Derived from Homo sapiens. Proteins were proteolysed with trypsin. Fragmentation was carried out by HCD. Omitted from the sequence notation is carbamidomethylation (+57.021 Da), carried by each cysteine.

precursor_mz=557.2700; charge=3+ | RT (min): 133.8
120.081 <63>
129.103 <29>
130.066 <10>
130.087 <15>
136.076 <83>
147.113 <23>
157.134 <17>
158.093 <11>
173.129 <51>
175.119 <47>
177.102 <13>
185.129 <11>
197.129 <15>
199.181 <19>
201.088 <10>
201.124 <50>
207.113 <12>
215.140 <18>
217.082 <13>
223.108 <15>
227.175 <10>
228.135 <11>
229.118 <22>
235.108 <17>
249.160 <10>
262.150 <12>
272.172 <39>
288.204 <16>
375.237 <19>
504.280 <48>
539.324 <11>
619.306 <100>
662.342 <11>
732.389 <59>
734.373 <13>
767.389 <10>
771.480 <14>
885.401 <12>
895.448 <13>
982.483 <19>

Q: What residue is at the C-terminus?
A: R (arginine).

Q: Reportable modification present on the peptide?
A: Yes. Present: deamidation on Q12.

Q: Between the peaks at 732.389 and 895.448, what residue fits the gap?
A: The gap equals 163.059 and corresponds to tyrosine (Y), which has a residue mass of 163.063.

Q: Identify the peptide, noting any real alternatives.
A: TVESEAASYLDQ[+0.9840]ISR - firm

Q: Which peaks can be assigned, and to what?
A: 136.076 imm. Y, 158.093 y1-NH3, 173.129 a2, 175.119 y1, 201.088 EA internal, 201.124 b2, 217.082 ES internal, 229.118 VE internal, 262.150 y2, 375.237 y3, 504.280 y4, 619.306 y5, 732.389 y6, 895.448 y7, 982.483 y8

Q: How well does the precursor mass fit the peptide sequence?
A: Error +2.3 ppm vs. calculated m/z 557.2687.

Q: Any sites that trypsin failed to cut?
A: Missed sites: 0.

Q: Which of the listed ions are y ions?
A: y1, y2, y3, y4, y5, y6, y7 and y8.

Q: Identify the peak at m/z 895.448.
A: Ion y7 is the peak at m/z 895.448: the last 7 residues (YLDQISR), charge 1+.